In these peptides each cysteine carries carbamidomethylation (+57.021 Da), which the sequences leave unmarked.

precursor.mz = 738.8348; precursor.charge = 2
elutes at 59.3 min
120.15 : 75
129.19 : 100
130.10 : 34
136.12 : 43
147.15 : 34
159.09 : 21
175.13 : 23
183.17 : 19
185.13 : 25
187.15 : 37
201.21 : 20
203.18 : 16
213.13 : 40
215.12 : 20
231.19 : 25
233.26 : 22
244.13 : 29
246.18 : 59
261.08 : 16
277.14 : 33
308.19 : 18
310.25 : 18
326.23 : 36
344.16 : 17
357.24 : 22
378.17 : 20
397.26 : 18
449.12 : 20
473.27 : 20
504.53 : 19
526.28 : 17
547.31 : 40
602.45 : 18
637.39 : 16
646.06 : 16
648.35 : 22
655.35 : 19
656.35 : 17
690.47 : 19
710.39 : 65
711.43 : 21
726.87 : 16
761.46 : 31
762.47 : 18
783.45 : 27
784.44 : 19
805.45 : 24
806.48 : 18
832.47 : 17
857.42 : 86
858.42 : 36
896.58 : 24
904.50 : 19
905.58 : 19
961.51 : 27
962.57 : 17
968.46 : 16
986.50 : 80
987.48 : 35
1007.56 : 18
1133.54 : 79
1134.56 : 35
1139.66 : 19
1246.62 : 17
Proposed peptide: ETLFEFYGEDAR
Match probability: 0.99
Competing matches: nothing close
Calculated monoisotopic mass: 1475.6569 Da
Explained intensity: 44%
Backbone bonds with an ion: 8 of 11
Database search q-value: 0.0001
Residues whose order the peaks leave open: E1-T2, G8-D10
Labelled peaks:
120.15 Imm-F
136.12 Imm-Y
175.13 y1
203.18 a2
213.13 b2-H2O
231.19 b2
246.18 y2
326.23 b3-H2O
344.16 b3 or y3-NH3
473.27 b4-H2O or y4-NH3
547.31 y5
710.39 y6
711.43 y6 isotope
857.42 y7
858.42 y7 isotope
968.46 y8-H2O
986.50 y8
1133.54 y9
1134.56 y9 isotope
1246.62 y10

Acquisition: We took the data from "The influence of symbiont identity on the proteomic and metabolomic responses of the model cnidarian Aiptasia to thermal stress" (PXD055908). The sample was prepared from Exaiptasia diaphana. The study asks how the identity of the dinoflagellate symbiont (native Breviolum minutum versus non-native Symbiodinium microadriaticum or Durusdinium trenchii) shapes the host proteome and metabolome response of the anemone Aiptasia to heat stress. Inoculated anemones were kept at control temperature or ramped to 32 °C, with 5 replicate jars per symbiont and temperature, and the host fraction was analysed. Recorded for this sample: material: host tissue fraction (symbionts removed). Digestion enzyme: trypsin. Peptides were fragmented with HCD and the spectra were recorded on Orbitrap Fusion Lumos. MS2 resolution: low (0.5 m/z tolerance).